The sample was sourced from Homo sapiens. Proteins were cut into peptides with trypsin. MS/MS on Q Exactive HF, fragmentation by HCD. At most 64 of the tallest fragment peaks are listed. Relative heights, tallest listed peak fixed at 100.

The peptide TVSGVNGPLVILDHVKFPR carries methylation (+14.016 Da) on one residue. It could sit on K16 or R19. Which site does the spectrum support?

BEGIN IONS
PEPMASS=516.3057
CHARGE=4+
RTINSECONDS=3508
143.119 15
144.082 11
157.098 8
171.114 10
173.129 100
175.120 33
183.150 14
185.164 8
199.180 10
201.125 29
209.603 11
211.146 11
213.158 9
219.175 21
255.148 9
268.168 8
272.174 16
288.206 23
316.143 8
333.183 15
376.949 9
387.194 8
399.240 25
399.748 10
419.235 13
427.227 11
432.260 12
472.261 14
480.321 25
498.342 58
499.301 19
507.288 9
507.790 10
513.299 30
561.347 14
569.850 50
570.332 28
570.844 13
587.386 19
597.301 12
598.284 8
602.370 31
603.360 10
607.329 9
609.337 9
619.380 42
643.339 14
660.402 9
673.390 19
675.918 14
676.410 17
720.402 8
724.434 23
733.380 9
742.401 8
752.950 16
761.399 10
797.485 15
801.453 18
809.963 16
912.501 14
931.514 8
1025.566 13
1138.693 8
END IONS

Judged by y1 at 175.120, y2 at 272.174 and y3 at 419.235, the fit is to K16 and not to R19. site: K16 | peptide: TVSGVNGPLVILDHVK[Methyl]FPR.

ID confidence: 0.90
Labelled peaks:
157.098,int. GV
173.129,a2
175.120,y1
183.150,int. PL-CO
185.164,int. LV-CO
201.125,b2
211.146,int. PL
213.158,int. LV
255.148,y2-NH3
268.168,int. GPL
272.174,y2
399.240,y6++
419.235,y3
513.299,y8++
561.347,y4
569.850,y9++
597.301,b7-H2O
598.284,b7-NH3
619.380,y10++
675.918,y11++
724.434,y12++
752.950,y13++
797.485,y6
801.453,y14-NH3++
809.963,y14++
912.501,y7
1138.693,y9